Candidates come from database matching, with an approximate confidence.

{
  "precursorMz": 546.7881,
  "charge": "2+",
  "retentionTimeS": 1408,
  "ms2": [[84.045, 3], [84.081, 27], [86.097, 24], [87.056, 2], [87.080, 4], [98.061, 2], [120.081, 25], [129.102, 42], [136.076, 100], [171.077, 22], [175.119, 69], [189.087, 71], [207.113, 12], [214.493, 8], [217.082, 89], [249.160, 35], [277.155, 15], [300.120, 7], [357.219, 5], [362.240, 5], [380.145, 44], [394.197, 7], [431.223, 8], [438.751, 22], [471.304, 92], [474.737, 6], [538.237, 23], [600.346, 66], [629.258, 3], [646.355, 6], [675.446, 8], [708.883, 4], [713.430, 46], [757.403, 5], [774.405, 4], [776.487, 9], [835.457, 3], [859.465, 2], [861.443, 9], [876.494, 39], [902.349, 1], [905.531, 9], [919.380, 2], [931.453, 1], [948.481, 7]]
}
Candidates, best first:
1) SEYIEPAKR (very strong)
Calculated mass: 1091.5611 Da
Backbone bonds with an ion: 5 of 8
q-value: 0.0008
Organism: Mus musculus
Observed mass: 1091.562 Da
Order not shown by the fragments: S1-E2, P6-K8
Peak assignments: 84.05 (E-18 immonium), 84.08 (K-17 immonium), 86.10 (L/I immonium), 136.08 (Y immonium), 175.12 (y1), 189.09 (a2), 217.08 (b2), 249.16 (internal YI-28), 277.16 (internal YI), 357.22 (y6^2), 380.15 (b3), 438.75 (y7^2), 471.30 (y4), 600.35 (y5), 713.43 (y6), 859.47 (y7-17), 876.49 (y7)

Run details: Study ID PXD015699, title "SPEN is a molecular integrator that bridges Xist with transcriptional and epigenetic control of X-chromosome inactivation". The sample was prepared from Mus musculus. Conditions of this sample: material: nuclear extract; extract: GFP-trap immunoprecipitate. Digestion of the proteins employed trypsin. Instrument used: Q Exactive HF-X. Fragmentation used: HCD.